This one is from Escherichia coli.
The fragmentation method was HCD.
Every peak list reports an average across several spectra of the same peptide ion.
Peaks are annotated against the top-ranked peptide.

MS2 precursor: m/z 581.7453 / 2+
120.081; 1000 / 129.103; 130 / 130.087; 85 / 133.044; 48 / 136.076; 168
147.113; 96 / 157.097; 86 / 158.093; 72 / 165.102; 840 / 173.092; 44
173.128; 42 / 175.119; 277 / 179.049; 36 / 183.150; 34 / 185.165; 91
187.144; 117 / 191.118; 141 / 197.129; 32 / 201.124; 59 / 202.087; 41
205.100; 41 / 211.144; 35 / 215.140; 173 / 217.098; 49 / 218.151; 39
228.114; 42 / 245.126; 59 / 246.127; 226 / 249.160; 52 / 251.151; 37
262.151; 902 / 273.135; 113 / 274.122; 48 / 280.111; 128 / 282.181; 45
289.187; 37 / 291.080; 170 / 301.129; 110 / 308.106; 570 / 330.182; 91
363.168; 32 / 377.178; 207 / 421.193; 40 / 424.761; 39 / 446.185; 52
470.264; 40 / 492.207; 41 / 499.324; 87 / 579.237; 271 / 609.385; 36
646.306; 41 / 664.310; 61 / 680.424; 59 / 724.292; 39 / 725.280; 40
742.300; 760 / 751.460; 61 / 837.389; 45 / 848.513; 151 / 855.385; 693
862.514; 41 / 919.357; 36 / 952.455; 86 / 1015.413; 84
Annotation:
imm(F)	120.08
imm(C(cam))	133.04
imm(Y)	136.08
y1-17	158.09
y1	175.12
y2-17	245.13
int C[Carbamidomethyl]I-28	246.13
y2	262.15
int C[Carbamidomethyl]I	274.12
a2	280.11
b2	308.11
y3	377.18
b3	421.19
y4	492.21
y5	579.24
y6-18	724.29
y6-17	725.28
y6	742.30
y7	855.39
y8	1015.41
Suggested sequence: FC[Carbamidomethyl]IYSDDSR - 99%
Modifications: carbamidomethylation on C2
Molecular formula: C49H71N13O18S
Monoisotopic mass: 1161.4761 Da